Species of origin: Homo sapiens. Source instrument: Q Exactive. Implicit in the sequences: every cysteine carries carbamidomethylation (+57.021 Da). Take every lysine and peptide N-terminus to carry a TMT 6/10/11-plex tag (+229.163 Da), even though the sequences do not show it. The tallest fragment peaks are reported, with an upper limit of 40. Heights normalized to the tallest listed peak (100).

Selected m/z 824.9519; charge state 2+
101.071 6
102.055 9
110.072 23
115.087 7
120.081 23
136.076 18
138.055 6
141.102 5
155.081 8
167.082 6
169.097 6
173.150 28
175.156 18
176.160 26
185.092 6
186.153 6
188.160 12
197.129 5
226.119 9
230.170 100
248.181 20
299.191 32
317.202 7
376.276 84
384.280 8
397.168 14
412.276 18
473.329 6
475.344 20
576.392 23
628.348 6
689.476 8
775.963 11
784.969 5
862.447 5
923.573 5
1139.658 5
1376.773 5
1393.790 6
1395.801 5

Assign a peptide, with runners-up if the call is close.
* S[Phospho]ISESFLTVK [confident, 99%]

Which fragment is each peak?
E immonium (102.055) | F immonium (120.081) | tag ion (230.170) | y1 (376.276) | b1 (397.168) | b2-H3PO4 (412.276) | y2 (475.344) | y3 (576.392) | b4-H3PO4 (628.348) | y4 (689.476) | prec-H3PO4++ (775.963) | b6-H3PO4 (862.447) | y6 (923.573) | y8 (1139.658)

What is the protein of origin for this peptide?
Protein phosphatase Slingshot homolog 2 (SSH2, Q76I76), residues 36 to 45.

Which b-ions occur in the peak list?
b1.

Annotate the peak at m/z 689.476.
What appears at m/z 689.476 is y4, namely the last 4 residues (LTVK), charge 1+.

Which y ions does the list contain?
y1, y2, y3, y4, y6 and y8.